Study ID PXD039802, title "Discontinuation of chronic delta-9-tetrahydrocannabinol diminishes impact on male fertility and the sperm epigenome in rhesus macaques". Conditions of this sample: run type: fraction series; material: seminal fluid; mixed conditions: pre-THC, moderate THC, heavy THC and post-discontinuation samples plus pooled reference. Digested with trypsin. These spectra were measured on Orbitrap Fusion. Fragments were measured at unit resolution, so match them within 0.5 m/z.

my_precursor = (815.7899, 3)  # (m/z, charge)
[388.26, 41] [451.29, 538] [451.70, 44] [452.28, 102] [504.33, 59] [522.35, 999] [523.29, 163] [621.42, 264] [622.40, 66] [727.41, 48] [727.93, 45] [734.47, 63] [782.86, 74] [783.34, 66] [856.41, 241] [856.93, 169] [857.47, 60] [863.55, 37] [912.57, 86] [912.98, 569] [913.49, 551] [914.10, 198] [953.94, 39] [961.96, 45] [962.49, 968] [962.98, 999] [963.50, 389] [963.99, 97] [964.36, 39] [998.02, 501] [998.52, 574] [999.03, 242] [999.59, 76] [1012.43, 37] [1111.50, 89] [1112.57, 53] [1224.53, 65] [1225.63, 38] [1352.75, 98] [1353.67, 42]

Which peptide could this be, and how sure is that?
(+304.21)-GGSQTNYVLQTEELVAK(+304.21) 0.99

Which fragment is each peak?
  522.35 y2
  962.98 b15++
  998.52 b16++
  912.98 b14++
  451.29 y1
  621.42 y3
  856.93 b13++
  523.29 y2 iso1
  1352.75 b10
  1111.50 b8
  782.86 b12-H2O++
  622.40 y3 iso1
  1224.53 b9
  734.47 y4
  504.33 y2-H2O
  1112.57 b8 iso1
  727.41 b11++
  1353.67 b10 iso1
  1225.63 b9 iso1
  863.55 y5
  1012.43 b7

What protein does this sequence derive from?
Semenogelin II (A0A5F8AN13), residues 182 to 198 (other genes whose proteins hold it: 2).

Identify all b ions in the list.
b7, b8, b9, b10, b11, b13, b14, b15 and b16.

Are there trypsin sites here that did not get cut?
None.

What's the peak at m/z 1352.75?
Peak at m/z 1352.75, assigned b10: the first 10 residues (GGSQTNYVLQ), charge 1+.